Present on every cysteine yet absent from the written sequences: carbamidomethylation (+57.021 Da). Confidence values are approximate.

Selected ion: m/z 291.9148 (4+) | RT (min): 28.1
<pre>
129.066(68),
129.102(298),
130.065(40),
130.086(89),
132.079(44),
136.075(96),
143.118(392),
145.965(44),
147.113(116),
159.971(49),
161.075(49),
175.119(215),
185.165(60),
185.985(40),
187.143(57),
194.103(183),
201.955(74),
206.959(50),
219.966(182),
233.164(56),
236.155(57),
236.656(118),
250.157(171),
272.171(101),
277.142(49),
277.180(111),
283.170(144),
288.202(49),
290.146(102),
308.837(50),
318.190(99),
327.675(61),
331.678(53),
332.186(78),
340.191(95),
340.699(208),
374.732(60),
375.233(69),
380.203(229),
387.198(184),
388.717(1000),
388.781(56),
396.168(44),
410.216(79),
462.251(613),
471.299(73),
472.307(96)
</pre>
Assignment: AGLFPNHRPR - 99%
Modifications: none
Calculated mass: 1163.6312 Da
Bonds covered: 7 of 9
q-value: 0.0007
Annotation:
<pre>
129.066(68) [b(2)],
129.102(298) [unassigned],
130.065(40) [unassigned],
130.086(89) [unassigned],
132.079(44) [unassigned],
136.075(96) [unassigned],
143.118(392) [unassigned],
145.965(44) [unassigned],
147.113(116) [unassigned],
159.971(49) [unassigned],
161.075(49) [unassigned],
175.119(215) [y(1)],
185.165(60) [unassigned],
185.985(40) [unassigned],
187.143(57) [unassigned],
194.103(183) [unassigned],
201.955(74) [unassigned],
206.959(50) [unassigned],
219.966(182) [unassigned],
233.164(56) [unassigned],
236.155(57) [unassigned],
236.656(118) [unassigned],
250.157(171) [unassigned],
272.171(101) [y(2)],
277.142(49) [unassigned],
277.180(111) [unassigned],
283.170(144) [y(4)(2+)],
288.202(49) [unassigned],
290.146(102) [unassigned],
308.837(50) [unassigned],
318.190(99) [unassigned],
327.675(61) [unassigned],
331.678(53) [y(5)-NH3(2+)],
332.186(78) [unassigned],
340.191(95) [y(5)(2+)],
340.699(208) [unassigned],
374.732(60) [unassigned],
375.233(69) [unassigned],
380.203(229) [y(6)-NH3(2+)],
387.198(184) [unassigned],
388.717(1000) [y(6)(2+)],
388.781(56) [unassigned],
396.168(44) [unassigned],
410.216(79) [unassigned],
462.251(613) [y(7)(2+)],
471.299(73) [unassigned],
472.307(96) [unassigned]
</pre>

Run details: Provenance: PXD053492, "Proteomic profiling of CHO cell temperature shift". Sample: Cricetulus griseus. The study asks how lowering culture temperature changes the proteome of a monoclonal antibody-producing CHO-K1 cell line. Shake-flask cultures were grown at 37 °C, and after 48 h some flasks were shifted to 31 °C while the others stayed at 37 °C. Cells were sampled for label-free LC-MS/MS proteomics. Experimental condition: strain: CHO-K1 (monoclonal antibody producing); material: cells; medium: SFM-II; treatment: 37 °C (no shift). enzyme=trypsin. Acquisition details: instrument Orbitrap Eclipse, fragmentation HCD.